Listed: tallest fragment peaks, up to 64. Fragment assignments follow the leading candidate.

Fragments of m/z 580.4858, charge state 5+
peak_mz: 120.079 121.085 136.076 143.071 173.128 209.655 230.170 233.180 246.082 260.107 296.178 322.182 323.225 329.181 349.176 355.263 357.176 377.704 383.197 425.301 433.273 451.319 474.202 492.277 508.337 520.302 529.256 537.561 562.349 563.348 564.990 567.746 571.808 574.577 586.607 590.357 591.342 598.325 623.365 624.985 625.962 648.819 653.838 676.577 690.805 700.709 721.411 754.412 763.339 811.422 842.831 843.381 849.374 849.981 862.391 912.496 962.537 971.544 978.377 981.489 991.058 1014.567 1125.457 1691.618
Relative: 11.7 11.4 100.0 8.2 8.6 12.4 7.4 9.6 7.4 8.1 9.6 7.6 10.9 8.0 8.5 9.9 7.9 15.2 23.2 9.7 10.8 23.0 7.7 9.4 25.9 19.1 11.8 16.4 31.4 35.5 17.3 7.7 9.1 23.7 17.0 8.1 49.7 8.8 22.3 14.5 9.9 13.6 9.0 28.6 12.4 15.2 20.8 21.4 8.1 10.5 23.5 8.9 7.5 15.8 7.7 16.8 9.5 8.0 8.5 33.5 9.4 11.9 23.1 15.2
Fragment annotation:
ion	m/z
imm. Y	136.076
internal LSQ	329.181
internal DLGA	357.176
y4-H2O^2	383.197
y1	451.319
y2	508.337
b3	520.302
a4	563.348
b4	591.342
y3	623.365
y9-H2O^2	653.838
b5	754.412
b6	811.422
Putative IDs:
- (tmtpro)-TGGAYGEDLGADYNLSQVC(cam)DGK(tmtpro): 90%
Mods: a TMTpro tag on the N-terminus, carbamidomethylation on C19 and a TMTpro tag on K22
Chemical formula: C111[13C]14H194N28[15N]4O44S
Mass error: -2.5 ppm
Matched intensity: 35%
Source protein: Fatty acid synthase (FASN, P49327)
Residues: 2450-2471
Organism: Homo sapiens
Residues whose order the peaks leave open: T1-G3, E7-C19

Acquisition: The sample under study is from Homo sapiens. Sample conditions: run type: fraction series; material: spinal cord tissue; extract: high-pH reversed-phase peptide fraction; fraction: 55. Proteins were subjected to digestion with trypsin. Instrument: Orbitrap Astral (fragmentation by HCD).